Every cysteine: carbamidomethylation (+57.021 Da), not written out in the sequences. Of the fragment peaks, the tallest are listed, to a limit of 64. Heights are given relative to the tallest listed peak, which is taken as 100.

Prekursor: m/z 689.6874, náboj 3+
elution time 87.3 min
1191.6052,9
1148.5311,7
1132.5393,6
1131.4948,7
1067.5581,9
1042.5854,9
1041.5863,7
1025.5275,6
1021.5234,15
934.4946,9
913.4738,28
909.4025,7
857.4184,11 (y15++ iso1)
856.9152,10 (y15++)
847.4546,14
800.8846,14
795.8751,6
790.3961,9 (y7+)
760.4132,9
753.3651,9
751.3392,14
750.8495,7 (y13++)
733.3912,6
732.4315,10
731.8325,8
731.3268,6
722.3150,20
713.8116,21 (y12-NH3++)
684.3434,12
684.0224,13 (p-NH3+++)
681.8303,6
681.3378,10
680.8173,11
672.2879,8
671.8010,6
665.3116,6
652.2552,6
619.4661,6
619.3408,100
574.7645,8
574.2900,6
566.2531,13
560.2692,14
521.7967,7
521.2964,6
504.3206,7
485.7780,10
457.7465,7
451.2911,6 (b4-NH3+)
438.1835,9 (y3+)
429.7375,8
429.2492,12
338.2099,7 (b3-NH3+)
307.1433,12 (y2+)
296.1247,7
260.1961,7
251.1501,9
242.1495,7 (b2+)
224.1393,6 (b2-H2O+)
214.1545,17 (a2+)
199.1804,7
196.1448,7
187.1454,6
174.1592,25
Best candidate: QLILVGDHCQLGPVVMCK
Reliability: 90%
Formula: C89H151N25O25S3
Matched intensity: 19%
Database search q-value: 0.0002
Neutral mass: 2066.040 Da
Stretches of unproven order: Q1-L2, L4-V5, G6-L11, G12-V15, C17-K18
Probably co-isolated: QFEHLNHQNPDTFESSDLDMLIK, 4+, precursor 690.32. Ions: 260.1961 -> y2+, 504.3206 -> y4+, 732.4315 -> y6+, 847.4546 -> y7+, 934.4946 -> y8+, 1021.5234 -> y9+

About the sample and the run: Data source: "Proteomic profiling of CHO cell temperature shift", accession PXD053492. The analysed material came from Cricetulus griseus. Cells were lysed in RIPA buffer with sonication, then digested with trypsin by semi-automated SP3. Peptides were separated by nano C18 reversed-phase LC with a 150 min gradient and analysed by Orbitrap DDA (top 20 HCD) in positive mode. Conditions of this sample: strain: CHO-K1 (monoclonal antibody producing); material: cells; medium: SFM-II; treatment: temperature shift to 31 °C. Peptides were produced with trypsin as the protease. Setup: Orbitrap Eclipse, HCD.